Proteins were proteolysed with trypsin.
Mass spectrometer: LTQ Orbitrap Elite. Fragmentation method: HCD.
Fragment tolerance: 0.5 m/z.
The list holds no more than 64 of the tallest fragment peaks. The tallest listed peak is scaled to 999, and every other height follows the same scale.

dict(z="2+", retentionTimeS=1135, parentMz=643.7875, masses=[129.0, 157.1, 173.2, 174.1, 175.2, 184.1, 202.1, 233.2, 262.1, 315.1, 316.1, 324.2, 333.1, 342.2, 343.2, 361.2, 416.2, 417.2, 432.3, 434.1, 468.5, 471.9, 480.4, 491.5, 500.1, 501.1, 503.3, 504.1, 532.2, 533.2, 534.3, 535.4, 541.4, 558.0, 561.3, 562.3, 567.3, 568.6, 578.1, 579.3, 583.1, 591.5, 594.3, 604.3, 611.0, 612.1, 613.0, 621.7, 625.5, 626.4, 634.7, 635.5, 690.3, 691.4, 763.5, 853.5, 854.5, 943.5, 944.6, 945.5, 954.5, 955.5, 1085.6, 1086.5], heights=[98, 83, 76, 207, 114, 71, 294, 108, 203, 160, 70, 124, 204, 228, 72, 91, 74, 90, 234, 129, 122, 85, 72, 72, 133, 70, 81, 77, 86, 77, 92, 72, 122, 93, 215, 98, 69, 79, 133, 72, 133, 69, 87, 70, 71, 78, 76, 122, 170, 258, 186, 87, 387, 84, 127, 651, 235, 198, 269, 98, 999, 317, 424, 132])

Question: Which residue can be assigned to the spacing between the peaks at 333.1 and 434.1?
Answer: Here the gap is 101.0, a match for threonine (T) with its residue mass of 101.0.

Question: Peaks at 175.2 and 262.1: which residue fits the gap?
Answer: The spacing of 86.9 matches serine (S), whose residue mass is 87.0.

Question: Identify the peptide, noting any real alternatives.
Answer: NSMTYEEAVSR
ID confidence: 99%

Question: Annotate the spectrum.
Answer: 175.2 [y1], 262.1 [y2], 361.2 [y3], 432.3 [y4], 561.3 [y5], 690.3 [y6], 853.5 [y7], 954.5 [y8], 1085.6 [y9], 202.1 [b2], 333.1 [b3], 434.1 [b4], 157.1 [y1-H2O], 184.1 [b2-H2O], 315.1 [b3-H2O], 416.2 [b4-H2O], 417.2 [b4-NH3], 174.1 [a2], 634.7 [p-H2O++], 562.3 [y5 isotope], 691.4 [y6 isotope], 854.5 [y7 isotope], 955.5 [y8 isotope], 1086.5 [y9 isotope]